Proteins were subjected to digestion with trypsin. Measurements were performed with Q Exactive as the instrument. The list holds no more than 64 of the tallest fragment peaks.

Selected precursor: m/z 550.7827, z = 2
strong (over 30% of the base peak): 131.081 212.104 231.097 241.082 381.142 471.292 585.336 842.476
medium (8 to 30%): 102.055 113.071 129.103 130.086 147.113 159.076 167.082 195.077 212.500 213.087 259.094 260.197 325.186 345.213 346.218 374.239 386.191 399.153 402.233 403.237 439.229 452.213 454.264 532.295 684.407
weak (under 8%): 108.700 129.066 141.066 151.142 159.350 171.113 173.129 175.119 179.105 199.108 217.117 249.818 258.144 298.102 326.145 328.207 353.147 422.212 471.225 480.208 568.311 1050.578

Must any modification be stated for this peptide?
None.

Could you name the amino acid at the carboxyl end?
K (lysine).

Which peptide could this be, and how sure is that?
EEGTVNPNLK 0.99

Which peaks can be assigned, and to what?
a1 = 102.055; y1-18 = 129.103; y1-17 = 130.086; GT-28 internal = 131.081; GT-18 internal = 141.066; y1 = 147.113; GT internal = 159.076; NP internal = 212.104; a2 = 231.097; b2-18 = 241.082; GTV internal = 258.144; b2 = 259.094; y2 = 260.197; b3-18 = 298.102; PNL internal = 325.186; NPN internal = 326.145; y3 = 374.239; b4-18 = 399.153; NPNL internal = 439.229; y4-17 = 454.264; y4 = 471.292; y5-17 = 568.311; y5 = 585.336; y6 = 684.407; y8 = 842.476

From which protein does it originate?
Aspartate--tRNA(Asp/Asn) ligase (aspS, O32038), residues 82 to 91.

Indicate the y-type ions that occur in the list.
y1, y2, y3, y4, y5, y6 and y8.

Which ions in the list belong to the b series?
b2.

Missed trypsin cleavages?
No.